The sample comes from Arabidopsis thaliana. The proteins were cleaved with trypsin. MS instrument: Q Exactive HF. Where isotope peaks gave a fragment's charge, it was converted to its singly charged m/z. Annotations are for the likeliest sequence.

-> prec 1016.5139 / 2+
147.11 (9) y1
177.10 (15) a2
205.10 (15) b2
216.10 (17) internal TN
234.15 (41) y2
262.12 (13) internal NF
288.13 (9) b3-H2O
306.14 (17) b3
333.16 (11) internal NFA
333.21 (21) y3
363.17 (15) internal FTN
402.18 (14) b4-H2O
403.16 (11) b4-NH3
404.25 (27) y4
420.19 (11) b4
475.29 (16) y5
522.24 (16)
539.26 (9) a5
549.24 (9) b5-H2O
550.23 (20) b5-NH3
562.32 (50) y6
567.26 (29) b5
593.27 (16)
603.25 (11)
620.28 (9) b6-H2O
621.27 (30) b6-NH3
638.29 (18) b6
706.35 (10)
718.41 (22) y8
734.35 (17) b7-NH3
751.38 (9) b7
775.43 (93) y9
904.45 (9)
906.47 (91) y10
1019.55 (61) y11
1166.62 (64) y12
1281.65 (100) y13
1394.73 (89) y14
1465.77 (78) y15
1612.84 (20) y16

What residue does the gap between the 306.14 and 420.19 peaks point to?
For a gap of 114.05, the match is asparagine (N), with residue mass 114.04.

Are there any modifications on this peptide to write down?
No modifications to list.

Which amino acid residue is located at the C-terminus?
It is lysine (K).

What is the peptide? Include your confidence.
1) GFTNFALDFLMGGVSAAVSK: near certain, 99%

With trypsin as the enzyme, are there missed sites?
There are none.

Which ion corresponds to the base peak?
Peak m/z 1281.65 -> y13: the last 13 residues (DFLMGGVSAAVSK), charge 1+.

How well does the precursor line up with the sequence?
With a calculated m/z of 1016.5141, the error comes to -0.1 ppm.